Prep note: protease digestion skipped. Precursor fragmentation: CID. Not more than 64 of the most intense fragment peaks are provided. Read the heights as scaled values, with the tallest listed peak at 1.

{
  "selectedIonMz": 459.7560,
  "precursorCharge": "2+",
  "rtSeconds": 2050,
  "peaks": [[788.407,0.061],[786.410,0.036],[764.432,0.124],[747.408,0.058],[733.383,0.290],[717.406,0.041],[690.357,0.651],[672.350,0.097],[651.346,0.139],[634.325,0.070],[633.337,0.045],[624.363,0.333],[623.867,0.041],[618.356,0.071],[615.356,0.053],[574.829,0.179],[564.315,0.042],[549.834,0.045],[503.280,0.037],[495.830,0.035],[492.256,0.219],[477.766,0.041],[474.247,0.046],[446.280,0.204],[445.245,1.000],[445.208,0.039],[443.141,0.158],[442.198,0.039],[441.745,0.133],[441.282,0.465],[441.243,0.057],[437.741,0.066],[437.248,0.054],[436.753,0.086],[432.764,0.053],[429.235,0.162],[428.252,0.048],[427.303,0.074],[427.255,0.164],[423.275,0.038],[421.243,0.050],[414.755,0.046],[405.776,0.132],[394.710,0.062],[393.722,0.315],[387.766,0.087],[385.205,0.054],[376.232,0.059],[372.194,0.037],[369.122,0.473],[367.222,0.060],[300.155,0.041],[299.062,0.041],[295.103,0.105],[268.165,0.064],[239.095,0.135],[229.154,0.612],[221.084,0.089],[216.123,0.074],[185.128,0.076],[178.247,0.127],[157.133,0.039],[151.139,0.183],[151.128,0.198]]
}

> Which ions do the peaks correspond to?
y2 (229.154); y4 (427.255); y5 (564.315); y6 (651.346); y7 (764.432); b3 (268.165); b5 (492.256); b7 (690.357); y6-H2O (633.337); b5-H2O (474.247); b7-H2O (672.350); b8-H2O²⁺ (385.205)

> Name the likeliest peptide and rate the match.
1) GPLSHPTPL	confident, 99%

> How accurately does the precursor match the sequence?
Using the theoretical m/z of 459.7558, one obtains an error of +0.4 ppm.

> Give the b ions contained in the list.
b3, b5 and b7.

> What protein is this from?
Nuclear pore complex protein Nup214 (NUP214, P35658), residues 622 to 630.